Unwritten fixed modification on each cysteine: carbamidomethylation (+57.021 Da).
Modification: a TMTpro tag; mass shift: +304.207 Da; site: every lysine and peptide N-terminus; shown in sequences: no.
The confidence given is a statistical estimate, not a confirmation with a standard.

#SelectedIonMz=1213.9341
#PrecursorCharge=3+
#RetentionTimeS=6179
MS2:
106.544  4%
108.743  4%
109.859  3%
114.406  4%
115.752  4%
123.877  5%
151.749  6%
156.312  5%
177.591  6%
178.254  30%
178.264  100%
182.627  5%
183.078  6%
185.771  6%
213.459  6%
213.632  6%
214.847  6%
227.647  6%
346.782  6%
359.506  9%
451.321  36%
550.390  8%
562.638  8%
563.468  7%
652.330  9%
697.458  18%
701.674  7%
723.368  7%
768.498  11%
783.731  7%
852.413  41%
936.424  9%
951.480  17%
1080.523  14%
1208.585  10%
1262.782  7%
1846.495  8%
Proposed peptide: MSEAEVEQLLSGQEDANGCINYEAFVK
Confidence: fairly high, 90%
Formula: C144[13C]14H249N35[15N]4O54S2; Monoisotopic mass: 3638.7730 Da; Share of listed intensity explained: 38%; Bond coverage: 10 of 26; Taxon: Mus musculus; Residues the ladder does not order: M1-E3, L9-E23
Marked peaks: 451.32 = y1+ | 550.39 = y2+ | 652.33 = b3+ | 697.46 = y3+ | 723.37 = b4+ | 768.50 = y4+ | 852.41 = b5+ | 951.48 = b6+ | 1080.52 = b7+ | 1208.59 = b8+

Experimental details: The specimen is from Mus musculus. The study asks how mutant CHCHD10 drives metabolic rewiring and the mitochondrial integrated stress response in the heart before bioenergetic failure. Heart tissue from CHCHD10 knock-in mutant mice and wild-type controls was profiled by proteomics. The sample: material: heart. Digested with trypsin. The instrument was Orbitrap Fusion Lumos, and the fragmentation method was HCD.